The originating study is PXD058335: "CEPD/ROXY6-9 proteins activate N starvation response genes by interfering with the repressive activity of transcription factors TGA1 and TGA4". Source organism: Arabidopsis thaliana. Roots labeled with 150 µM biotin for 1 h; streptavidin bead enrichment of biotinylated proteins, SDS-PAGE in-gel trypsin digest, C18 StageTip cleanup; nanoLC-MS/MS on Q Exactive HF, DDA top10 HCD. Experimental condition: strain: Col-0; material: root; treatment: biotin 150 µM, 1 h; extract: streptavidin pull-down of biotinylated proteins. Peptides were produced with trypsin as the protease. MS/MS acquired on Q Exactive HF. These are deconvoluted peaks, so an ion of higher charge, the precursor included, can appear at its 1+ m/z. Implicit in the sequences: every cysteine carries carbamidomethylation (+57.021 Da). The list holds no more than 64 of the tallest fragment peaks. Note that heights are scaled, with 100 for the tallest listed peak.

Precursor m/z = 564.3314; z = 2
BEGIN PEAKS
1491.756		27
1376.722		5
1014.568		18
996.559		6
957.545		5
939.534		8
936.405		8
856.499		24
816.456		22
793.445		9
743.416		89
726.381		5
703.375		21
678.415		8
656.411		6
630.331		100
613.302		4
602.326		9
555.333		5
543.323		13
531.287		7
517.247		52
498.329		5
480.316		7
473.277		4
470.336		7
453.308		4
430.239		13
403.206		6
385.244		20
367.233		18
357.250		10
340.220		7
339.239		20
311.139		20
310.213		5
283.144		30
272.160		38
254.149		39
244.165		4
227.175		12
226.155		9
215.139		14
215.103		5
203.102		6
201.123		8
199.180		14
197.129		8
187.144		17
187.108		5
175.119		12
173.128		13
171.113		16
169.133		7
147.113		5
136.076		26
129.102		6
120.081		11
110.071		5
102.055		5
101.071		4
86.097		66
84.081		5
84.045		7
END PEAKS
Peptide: LGTLLINNNR
P(correct): 99%
PTMs: none; Molecular formula: C48H86N16O15; Bonds covered: 8 of 9; Neutral mass: 1126.648 Da; Residues the ladder does not order: none
Ions assigned:
  86.097 imm L/I
  171.113 b2
  175.119 y1
  187.144 int(TL-CO)
  197.129 int(TL-H2O)
  199.180 int(LL-CO)
  215.139 int(TL)
  227.175 int(LL)
  244.165 a3
  254.149 b3-H2O
  272.160 b3
  357.250 a4
  367.233 b4-H2O
  385.244 b4
  403.206 y3
  470.336 a5
  480.316 b5-H2O
  498.329 b5
  517.247 y4
  613.302 y5-NH3
  630.331 y5
  743.416 y6
  856.499 y7
  939.534 y8-H2O
  957.545 y8
  996.559 y9-H2O
  1014.568 y9